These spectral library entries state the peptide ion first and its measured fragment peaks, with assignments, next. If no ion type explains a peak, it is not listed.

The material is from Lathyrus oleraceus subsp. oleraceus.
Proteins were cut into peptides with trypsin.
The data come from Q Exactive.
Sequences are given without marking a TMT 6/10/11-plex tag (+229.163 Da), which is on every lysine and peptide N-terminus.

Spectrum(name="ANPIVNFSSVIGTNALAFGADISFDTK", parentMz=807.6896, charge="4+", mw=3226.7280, ions=[(120.081, 75, "imm F"), (201.123, 10, "int. IS"), (214.119, 10, "int. VN"), (230.170, 55, "tag ion"), (234.124, 8, "int. NF-CO"), (262.119, 11, "int. NF"), (301.207, 12, "b1"), (344.156, 9, "int. GTNA"), (376.275, 39, "y1"), (391.161, 10, "int. FGAD"), (415.250, 74, "b2"), (477.323, 69, "y2"), (512.304, 30, "b3"), (592.351, 36, "y3"), (597.393, 57, "a4"), (625.386, 100, "b4"), (724.455, 83, "b5"), (739.421, 23, "y4"), (826.451, 61, "y5"), (838.499, 71, "b6"), (939.535, 9, "y6"), (985.566, 54, "b7"), (1054.571, 8, "y7"), (1141.628, 16, "b9-H2O")])
Certainty: 99%

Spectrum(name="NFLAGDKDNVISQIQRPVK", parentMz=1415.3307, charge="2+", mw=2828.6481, ions=[(230.170, 100, "tag ion"), (316.218, 14, "a1"), (344.213, 61, "b1"), (376.276, 27, "y1"), (463.287, 47, "a2"), (491.281, 66, "b2"), (572.397, 37, "y3"), (576.371, 15, "a3"), (604.365, 51, "b3"), (675.402, 22, "b4"), (711.471, 8, "y4-NH3"), (728.498, 6, "y4"), (847.449, 31, "b6"), (856.557, 7, "y5"), (1184.734, 11, "y8"), (1297.817, 7, "y9"), (1319.739, 23, "b8"), (1433.779, 8, "b9"), (1493.906, 7, "y11-NH3"), (1510.926, 59, "y11"), (1625.964, 7, "y12"), (1983.206, 61, "y13"), (2829.662, 72, "precursor")])
Certainty: 99%

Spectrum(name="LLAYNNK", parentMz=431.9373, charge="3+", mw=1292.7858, ions=[(136.076, 100, "imm Y"), (230.170, 93, "tag ion"), (315.259, 24, "a1"), (343.254, 67, "b1"), (376.275, 23, "y1"), (428.343, 11, "a2"), (456.338, 82, "b2"), (473.292, 5, "y2-NH3"), (490.318, 15, "y2"), (499.381, 6, "a3"), (527.375, 61, "b3"), (587.333, 9, "y3-NH3"), (604.363, 5, "y3"), (690.440, 4, "b4")])
Certainty: 99%

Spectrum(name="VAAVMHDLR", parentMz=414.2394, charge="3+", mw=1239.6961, ions=[(110.072, 37, "imm H"), (112.087, 2, "imm R-NH3"), (158.092, 5, "y1-NH3"), (175.119, 24, "y1"), (201.123, 7, "int. DL-CO"), (229.118, 2, "int. DL"), (230.170, 20, "tag ion"), (241.112, 2, "int. MH-CO"), (253.093, 15, "int. HD"), (269.106, 9, "int. MH"), (271.176, 5, "y2-NH3"), (288.203, 76, "y2"), (301.243, 13, "a1"), (329.238, 28, "b1"), (366.176, 2, "int. HDL"), (372.280, 8, "a2"), (384.133, 6, "int. MHD"), (386.203, 2, "y3-NH3"), (400.275, 74, "b2"), (403.229, 16, "y3"), (443.318, 15, "a3"), (471.313, 100, "b3"), (523.262, 3, "y4-NH3"), (540.289, 32, "y4"), (542.386, 7, "a4"), (570.381, 25, "b4"), (671.328, 10, "y5"), (701.421, 3, "b5")])
Certainty: 99%